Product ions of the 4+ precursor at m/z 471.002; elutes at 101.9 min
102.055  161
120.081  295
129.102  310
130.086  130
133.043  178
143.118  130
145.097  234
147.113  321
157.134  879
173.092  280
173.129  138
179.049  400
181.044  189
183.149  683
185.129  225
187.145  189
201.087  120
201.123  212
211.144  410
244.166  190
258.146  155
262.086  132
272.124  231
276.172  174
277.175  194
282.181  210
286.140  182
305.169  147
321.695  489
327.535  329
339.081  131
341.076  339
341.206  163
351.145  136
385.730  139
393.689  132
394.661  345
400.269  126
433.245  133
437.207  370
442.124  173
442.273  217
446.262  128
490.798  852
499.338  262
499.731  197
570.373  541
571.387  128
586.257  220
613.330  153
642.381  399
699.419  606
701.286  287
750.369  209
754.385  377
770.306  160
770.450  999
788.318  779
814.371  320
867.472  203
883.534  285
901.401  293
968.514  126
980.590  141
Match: SN[Deamidated]GREQDLPLAEAVRPK
Probability correct: 90%
Runners-up: SNGREQ[Deamidated]DLPLAEAVRPK (10%)
Too few site-determining ions to place the modification firmly.
Molecular formula: C79H133N25O28
Intensity explained: 61%
Bonds covered: 11 of 16
Species: Homo sapiens
Residues whose order the peaks leave open: S1-E5, Q6-D7
Fragment assignments (first sequence): {"E immonium": 102.055, "y1-H2O": 129.102, "y1-NH3": 130.086, "y1": 147.113, "LA-CO internal": 157.134, "AE-CO internal": 173.092, "LP-CO internal": 183.149, "LA internal": 185.129, "AE internal": 201.087, "LP internal": 211.144, "y2": 244.166, "AEA internal": 272.124, "y5-NH3(2+)": 277.175, "PLA internal": 282.181, "y9(3+)": 327.535, "y6-H2O(2+)": 341.206, "y7(2+)": 385.730, "b7(2+)": 394.661, "y3": 400.269, "y8(2+)": 442.273, "y12(3+)": 446.262, "y9(2+)": 490.798, "y4": 499.338, "b9(2+)": 499.731, "y5": 570.373, "y6": 699.419, "b7-H2O": 770.306, "y7": 770.450, "b7": 788.318, "y8": 883.534, "b8": 901.401, "y9": 980.590}

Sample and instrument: Derived from Homo sapiens. Experimental condition: material: colorectal tissue, microdissected cells (FFPE); clinical group: normal mucosa. Proteins were subjected to digestion with trypsin. Peptides were fragmented with HCD.